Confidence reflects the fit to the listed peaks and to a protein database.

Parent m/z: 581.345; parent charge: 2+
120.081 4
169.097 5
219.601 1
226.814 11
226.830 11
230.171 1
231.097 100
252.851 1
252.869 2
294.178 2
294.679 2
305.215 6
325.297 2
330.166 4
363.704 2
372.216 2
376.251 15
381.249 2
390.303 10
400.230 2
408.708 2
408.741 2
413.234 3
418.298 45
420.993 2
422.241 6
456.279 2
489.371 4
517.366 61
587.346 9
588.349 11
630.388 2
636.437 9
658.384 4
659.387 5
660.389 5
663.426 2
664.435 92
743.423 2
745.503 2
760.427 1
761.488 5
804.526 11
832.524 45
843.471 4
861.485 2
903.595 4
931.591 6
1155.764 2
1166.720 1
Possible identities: {"(+304.21)-LVFPAVPD": "99%"}
Modifications: a TMTpro tag on the N-terminus
Elemental formula: C50[13C]7H89N9[15N]2O14
Monoisotopic mass: 1160.6766 Da
Intensity explained: 77%
Species: Bdellovibrio bacteriovorus
Residues whose order the peaks leave open: P7-D8
Annotation:
120.081  immonium F
169.097  internal PA
231.097  y2
305.215  tag ion
330.166  y3
390.303  a1
418.298  b1
489.371  a2
517.366  b2
636.437  a3
664.435  b3
761.488  b4
804.526  a5
832.524  b5
903.595  a6
931.591  b6

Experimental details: Source organism: Bdellovibrio bacteriovorus HD100. Recorded for this sample: strain: HD100 and K-12 MG1655; material: cell pellet; genotype: wild type; medium: Ca/HEPES buffer. The protease used was trypsin. MS instrument: Orbitrap Fusion Lumos.